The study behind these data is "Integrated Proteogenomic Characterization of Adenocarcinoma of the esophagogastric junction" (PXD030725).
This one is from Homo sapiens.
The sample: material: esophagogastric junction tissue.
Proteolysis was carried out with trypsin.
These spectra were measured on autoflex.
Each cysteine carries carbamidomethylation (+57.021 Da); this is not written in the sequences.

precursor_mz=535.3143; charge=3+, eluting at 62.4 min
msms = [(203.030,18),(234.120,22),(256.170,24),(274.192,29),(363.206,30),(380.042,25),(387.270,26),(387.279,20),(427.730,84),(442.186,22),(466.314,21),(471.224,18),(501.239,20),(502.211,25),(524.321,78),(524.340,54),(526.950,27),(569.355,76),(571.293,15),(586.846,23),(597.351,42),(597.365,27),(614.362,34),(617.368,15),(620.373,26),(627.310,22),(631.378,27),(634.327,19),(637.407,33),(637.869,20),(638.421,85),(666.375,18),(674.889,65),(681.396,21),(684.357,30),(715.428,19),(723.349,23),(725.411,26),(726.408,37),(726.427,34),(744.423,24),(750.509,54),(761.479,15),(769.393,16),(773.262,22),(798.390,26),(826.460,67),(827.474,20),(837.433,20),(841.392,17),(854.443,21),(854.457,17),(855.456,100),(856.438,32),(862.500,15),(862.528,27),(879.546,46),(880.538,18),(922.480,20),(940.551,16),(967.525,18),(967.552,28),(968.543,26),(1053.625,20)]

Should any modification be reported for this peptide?
Modifications to report: none.

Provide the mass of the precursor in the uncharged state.
M = (m/z − 1.00728) × 3 = 1602.921 Da.

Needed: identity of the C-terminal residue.
Residue: arginine (R).

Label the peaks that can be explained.
mz,ion
427.73,b7^2
524.32,y4
569.36,a5
826.46,a7
674.89,y11^2
750.51,y6
879.55,y7
597.35,b5
637.41,y5
363.21,b6^2
274.19,y2
967.55,b8
862.53,y7-NH3
387.27,y3
725.41,b6
744.42,y12-NH3^2
466.31,b4
837.43,b7-NH3
715.43,b12^2
666.38,y11-NH3^2
854.46,b7
617.37,y10-H2O^2

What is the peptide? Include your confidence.
VRPIMQELLHIVR
How sure: almost certain, 99%
Alternatives: none close

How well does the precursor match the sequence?
The deviation from the calculated m/z of 535.3203 is -11.3 ppm.

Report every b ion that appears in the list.
b4, b5, b6, b7, b8 and b12.

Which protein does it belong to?
Importin-8 (IPO8, O15397), residues 540 to 552.